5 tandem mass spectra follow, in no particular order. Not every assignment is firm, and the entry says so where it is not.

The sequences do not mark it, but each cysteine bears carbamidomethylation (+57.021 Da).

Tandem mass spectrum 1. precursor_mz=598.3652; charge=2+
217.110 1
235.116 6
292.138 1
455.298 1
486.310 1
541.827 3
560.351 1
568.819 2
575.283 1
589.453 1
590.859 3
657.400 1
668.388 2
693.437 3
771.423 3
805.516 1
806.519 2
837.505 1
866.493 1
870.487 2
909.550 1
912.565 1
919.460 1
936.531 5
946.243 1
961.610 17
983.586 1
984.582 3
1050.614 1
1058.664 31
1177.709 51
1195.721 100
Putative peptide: HPGVIFK[hydroxyisobutyryl]ALK
Est. probability: 85%
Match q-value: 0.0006
Residues whose order the peaks leave open: I5-A8, L9-K10
Ion assignments: b2-H2O at 217.110, b2 at 235.116, b3 at 292.138, y6 at 805.516, b8 at 936.531, y8 at 961.610, y9 at 1058.664, precursor at 1195.721

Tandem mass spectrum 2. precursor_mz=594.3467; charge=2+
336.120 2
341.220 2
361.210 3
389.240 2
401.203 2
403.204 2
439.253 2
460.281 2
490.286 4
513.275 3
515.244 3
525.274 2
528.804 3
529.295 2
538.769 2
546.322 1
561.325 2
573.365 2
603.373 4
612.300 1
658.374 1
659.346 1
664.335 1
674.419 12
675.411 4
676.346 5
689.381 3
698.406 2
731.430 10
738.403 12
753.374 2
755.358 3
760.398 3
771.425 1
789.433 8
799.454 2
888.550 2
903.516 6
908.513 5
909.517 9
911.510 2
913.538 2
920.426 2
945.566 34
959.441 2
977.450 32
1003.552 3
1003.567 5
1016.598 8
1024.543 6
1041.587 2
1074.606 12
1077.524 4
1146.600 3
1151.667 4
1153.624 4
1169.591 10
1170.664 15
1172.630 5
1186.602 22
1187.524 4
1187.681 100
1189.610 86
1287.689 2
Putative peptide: IEK[hydroxyisobutyryl]QITLEK
Est. probability: 45%
Next best: IEK[hydroxyisobutyryl]QLTLEK, probability 45%
The I/L forms fit the peaks equally well.
Ion assignments, assuming the first: y3 at 389.240, b3-H2O at 439.253, y4 at 490.286, y8-H2O++ at 528.804, y8-NH3++ at 529.295, y5 at 603.373, b5 at 698.406, y6 at 731.430, b6 at 799.454, y7 at 945.566, b8-NH3 at 1024.543, b8 at 1041.587, y8 at 1074.606

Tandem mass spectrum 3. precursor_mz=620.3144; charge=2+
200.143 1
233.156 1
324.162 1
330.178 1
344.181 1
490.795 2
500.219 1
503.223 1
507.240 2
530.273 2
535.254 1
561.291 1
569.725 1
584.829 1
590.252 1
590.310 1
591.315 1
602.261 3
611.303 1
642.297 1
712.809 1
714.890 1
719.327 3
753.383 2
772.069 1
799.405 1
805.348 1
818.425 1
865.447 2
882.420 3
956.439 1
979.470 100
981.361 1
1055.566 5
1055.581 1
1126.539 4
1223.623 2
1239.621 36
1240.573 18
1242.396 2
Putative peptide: LFPEYK[hydroxyisobutyryl]DNK
Est. probability: 55%
Next best: LFPEYKDNK[hydroxyisobutyryl], probability 35%
The peaks do not settle the modification site.
Source protein: Lysosomal protective protein (Ctsa, P16675)
Ion assignments, assuming the first: internal EYK[hydroxyisobutyryl] at 507.240, y4 at 590.310, precursor-H2O++ at 611.303, internal PEYK[hydroxyisobutyryl]D at 719.327, y5 at 753.383, y6 at 882.420, b7 at 979.470, y8 at 1126.539, precursor at 1239.621

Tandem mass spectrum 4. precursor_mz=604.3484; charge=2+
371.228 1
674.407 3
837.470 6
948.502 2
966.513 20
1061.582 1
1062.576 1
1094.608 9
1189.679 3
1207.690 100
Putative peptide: LKEYEK[hydroxyisobutyryl]ALK
Est. probability: 85%
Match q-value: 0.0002
Source protein: Mitochondrial fission 1 protein (Fis1, Q9CQ92)
Residues whose order the peaks leave open: E5-A7
Ion assignments: b3 at 371.228, y5 at 674.407, y6 at 837.470, b7 at 948.502, y7 at 966.513, b8 at 1061.582, y8 at 1094.608, precursor at 1207.690

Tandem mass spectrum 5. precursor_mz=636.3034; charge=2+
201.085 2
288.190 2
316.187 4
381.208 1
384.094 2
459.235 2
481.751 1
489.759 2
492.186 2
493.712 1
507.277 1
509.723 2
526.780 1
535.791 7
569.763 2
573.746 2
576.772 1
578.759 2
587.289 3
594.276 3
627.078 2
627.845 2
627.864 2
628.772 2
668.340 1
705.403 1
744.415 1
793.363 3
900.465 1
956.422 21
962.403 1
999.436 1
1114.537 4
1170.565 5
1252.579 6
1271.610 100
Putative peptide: TK[hydroxyisobutyryl]YDEETTAK
Est. probability: 40%
Ion assignments: a2 at 288.190, b2 at 316.187, y9-H2O++ at 576.772, b4 at 594.276, y7 at 793.363, y8 at 956.422, y9 at 1170.565, precursor at 1271.610

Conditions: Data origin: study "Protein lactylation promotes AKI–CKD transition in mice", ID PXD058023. Sample: Mus musculus. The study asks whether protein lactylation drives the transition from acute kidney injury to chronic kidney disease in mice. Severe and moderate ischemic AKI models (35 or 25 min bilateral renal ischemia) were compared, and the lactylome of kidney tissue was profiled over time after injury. Cleavage enzyme: trypsin. Recorded on timsTOF Pro. Fragment peaks have been charge-reduced to 1+ wherever their charge could be determined.